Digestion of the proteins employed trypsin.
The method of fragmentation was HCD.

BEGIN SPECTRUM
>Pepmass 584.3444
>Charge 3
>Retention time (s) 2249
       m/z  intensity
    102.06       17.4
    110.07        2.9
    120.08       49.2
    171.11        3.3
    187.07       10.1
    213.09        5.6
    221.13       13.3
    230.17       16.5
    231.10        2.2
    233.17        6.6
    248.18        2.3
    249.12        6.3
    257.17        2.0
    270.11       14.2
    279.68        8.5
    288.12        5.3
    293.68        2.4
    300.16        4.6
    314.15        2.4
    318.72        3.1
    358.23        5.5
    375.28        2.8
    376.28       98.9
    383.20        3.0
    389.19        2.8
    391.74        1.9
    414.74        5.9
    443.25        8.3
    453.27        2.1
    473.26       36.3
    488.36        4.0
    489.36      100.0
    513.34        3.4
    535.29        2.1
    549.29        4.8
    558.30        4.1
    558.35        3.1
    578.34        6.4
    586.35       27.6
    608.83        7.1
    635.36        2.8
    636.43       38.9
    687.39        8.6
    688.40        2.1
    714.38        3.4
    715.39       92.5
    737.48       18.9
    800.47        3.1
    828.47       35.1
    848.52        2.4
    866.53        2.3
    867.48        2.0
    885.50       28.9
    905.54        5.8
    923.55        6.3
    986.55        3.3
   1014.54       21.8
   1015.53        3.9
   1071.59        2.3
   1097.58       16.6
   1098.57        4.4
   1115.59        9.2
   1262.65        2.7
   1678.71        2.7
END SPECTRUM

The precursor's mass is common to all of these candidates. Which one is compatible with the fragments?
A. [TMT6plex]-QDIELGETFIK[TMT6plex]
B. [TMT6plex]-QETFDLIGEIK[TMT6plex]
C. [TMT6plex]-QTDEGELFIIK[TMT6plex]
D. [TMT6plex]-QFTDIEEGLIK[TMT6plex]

Pick A, [TMT6plex]-QDIELGETFIK[TMT6plex]. b and y ions matched in the spectrum: 16 for A, 4 for B, 4 for C and 4 for D.

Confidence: near certain
Ions assigned: 376.28 y1; 489.36 y2; 636.43 y3; 318.72 y3(2+); 737.48 y4; 866.53 y5; 923.55 y6; 358.23 b1; 473.26 b2; 586.35 b3; 715.39 b4; 828.47 b5; 885.50 b6; 1014.54 b7; 1115.59 b8; 1262.65 b9; 848.52 y5-H2O; 905.54 y6-H2O; 453.27 y6-H2O(2+); 867.48 b6-H2O; 1097.58 b8-H2O; 1098.57 b8-NH3; 558.35 a3; 687.39 a4; 986.55 a7; 578.34 prec-H2O(3+); 171.11 internal LG; 187.07 internal GE; 213.09 internal ET-H2O; 221.13 internal TF-CO; 231.10 internal ET; 249.12 internal TF; 270.11 internal GET-H2O; 288.12 internal GET; 300.16 internal ELG; 102.06 imm(E); 120.08 imm(F); 230.17 cleaved tag